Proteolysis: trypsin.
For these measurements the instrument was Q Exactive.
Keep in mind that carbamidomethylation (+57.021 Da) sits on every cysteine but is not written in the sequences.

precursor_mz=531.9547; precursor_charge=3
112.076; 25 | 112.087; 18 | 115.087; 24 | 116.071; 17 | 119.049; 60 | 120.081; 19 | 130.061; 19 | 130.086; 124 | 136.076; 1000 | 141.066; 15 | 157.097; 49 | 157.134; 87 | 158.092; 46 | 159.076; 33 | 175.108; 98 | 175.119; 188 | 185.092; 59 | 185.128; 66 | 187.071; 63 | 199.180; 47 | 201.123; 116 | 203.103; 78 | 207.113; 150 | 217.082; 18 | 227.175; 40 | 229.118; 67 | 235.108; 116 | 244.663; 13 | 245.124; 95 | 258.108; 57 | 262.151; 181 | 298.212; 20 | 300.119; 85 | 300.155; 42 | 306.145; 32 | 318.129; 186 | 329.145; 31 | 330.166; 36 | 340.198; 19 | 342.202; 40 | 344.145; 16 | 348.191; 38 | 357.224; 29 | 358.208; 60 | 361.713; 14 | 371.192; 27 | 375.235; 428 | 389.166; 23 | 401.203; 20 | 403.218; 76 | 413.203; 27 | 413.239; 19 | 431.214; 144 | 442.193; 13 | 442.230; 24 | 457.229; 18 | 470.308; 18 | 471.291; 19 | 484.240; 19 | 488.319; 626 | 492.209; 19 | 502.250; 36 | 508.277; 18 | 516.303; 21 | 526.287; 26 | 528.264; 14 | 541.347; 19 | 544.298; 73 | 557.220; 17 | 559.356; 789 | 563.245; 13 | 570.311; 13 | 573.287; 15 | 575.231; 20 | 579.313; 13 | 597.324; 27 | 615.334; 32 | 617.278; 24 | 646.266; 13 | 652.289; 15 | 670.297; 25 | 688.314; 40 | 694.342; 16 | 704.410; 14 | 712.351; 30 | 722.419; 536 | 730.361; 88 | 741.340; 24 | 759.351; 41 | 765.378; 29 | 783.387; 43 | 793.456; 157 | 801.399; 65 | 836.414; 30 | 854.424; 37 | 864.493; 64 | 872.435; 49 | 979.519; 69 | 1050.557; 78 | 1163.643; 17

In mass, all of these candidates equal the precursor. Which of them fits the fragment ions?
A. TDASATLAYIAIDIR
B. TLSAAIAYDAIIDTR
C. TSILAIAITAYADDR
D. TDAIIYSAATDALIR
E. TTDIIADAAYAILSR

E, which is TTDIIADAAYAILSR. The matched b and y ions number 2 for A, 1 for B, 1 for C, 4 for D and 21 for E.

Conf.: very high, 99%
Matched peaks: 175.119 (y1); 262.151 (y2); 375.235 (y3); 488.319 (y4); 244.663 (y4++); 559.356 (y5); 722.419 (y6); 361.713 (y6++); 793.456 (y7); 864.493 (y8); 979.519 (y9); 1050.557 (y10); 1163.643 (y11); 203.103 (b2); 318.129 (b3); 431.214 (b4); 544.298 (b5); 615.334 (b6); 730.361 (b7); 801.399 (b8); 872.435 (b9); 158.092 (y1-NH3); 245.124 (y2-NH3); 357.224 (y3-H2O); 358.208 (y3-NH3); 470.308 (y4-H2O); 471.291 (y4-NH3); 541.347 (y5-H2O); 704.410 (y6-H2O); 185.092 (b2-H2O); 300.119 (b3-H2O); 413.203 (b4-H2O); 597.324 (b6-H2O); 712.351 (b7-H2O); 783.387 (b8-H2O); 854.424 (b9-H2O); 175.108 (a2); 403.218 (a4); 516.303 (a5); 157.134 (int. IA-CO); 159.076 (int. AD-CO); 185.128 (int. IA); 187.071 (int. AD); 199.180 (int. II-CO); 201.123 (int. LS); 207.113 (int. AY-CO); 217.082 (int. TD); 227.175 (int. II); 229.118 (int. DI); 235.108 (int. AY); 258.108 (int. ADA); 298.212 (int. IIA); 300.155 (int. IAD); 306.145 (int. AAY); 329.145 (int. ADAA); 330.166 (int. TDI); 342.202 (int. DII); 348.191 (int. YAI); 371.192 (int. IADA); 413.239 (int. DIIA); 112.087 (immonium R-NH3); 136.076 (immonium Y)